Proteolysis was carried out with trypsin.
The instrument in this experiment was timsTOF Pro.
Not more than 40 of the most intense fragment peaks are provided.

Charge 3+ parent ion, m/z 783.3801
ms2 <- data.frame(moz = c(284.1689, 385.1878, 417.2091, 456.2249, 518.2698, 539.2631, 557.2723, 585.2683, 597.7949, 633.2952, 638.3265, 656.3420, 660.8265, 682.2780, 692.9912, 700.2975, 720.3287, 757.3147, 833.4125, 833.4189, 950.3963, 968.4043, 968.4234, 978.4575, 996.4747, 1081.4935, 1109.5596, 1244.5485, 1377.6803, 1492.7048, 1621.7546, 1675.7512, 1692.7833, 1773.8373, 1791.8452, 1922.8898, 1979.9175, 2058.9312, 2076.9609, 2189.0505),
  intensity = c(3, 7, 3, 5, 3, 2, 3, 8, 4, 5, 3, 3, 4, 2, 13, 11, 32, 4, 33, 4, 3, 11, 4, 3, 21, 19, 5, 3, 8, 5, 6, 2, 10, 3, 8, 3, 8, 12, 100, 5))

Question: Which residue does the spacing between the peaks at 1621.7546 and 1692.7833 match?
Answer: Subtraction gives 71.0287, which matches the residue mass of alanine (A) (71.0371).

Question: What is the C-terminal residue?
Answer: Lysine, symbol K.

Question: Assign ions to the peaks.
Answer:
2076.9609 → y19
833.4125 → y7
720.3287 → y6
996.4747 → y8
692.9912 → y19+++
2058.9312 → y19-H2O
1692.7833 → y15
585.2683 → int(PGMVAE)
1377.6803 → y12
1979.9175 → y18
1791.8452 → y16
385.1878 → int(PGMV)
1621.7546 → y14
1492.7048 → y13
456.2249 → int(PGMVA)
1109.5596 → y9
633.2952 → y5
660.8265 → y11++
1922.8898 → y17
557.2723 → b6
284.1689 → y2
417.2091 → y7++
978.4575 → y8-H2O
1773.8373 → y16-H2O
518.2698 → y4
638.3265 → b7-H2O
656.3420 → b7
1675.7512 → y15-NH3
539.2631 → b6-H2O

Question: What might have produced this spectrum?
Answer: ASLPGMVAEDGPNLYISDAYHK
Estimated confidence: confident, 99%